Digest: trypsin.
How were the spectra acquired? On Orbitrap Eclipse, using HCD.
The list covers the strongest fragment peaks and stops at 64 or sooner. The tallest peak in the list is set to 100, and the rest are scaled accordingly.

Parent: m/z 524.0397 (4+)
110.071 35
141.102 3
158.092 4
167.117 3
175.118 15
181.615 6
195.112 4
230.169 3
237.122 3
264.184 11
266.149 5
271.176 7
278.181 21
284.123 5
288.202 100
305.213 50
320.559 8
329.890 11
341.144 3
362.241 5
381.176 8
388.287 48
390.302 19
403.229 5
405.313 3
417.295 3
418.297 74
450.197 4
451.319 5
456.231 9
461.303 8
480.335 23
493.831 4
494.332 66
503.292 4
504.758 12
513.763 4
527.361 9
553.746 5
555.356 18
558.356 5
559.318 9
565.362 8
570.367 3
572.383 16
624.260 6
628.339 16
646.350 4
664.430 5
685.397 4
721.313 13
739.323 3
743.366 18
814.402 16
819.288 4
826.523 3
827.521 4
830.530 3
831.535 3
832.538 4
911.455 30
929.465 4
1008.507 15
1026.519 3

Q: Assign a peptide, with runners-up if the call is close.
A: [TMTpro]-LHK[TMTpro]PPADS[Phospho]GVDLR, 0.99

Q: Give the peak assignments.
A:
* 110.071 = immonium H
* 158.092 = y1-17
* 167.117 = internal PP-28
* 175.118 = y1
* 195.112 = internal PP
* 266.149 = internal PPA
* 271.176 = y2-17
* 278.181 = b2(2+)
* 284.123 = internal PAD
* 288.202 = y2
* 305.213 = cleaved tag
* 329.890 = b3(3+)
* 362.241 = b4(3+)
* 381.176 = internal PPAD
* 390.302 = a1
* 403.229 = y3
* 418.297 = b1
* 456.231 = y9-98(2+)
* 494.332 = b3(2+)
* 504.758 = y10-98(2+)
* 527.361 = a2
* 553.746 = y10(2+)
* 555.356 = b2
* 559.318 = y5
* 570.367 = internal HK[TMTpro]
* 628.339 = y6-98
* 743.366 = y7-98
* 814.402 = y8-98
* 911.455 = y9-98
* 1008.507 = y10-98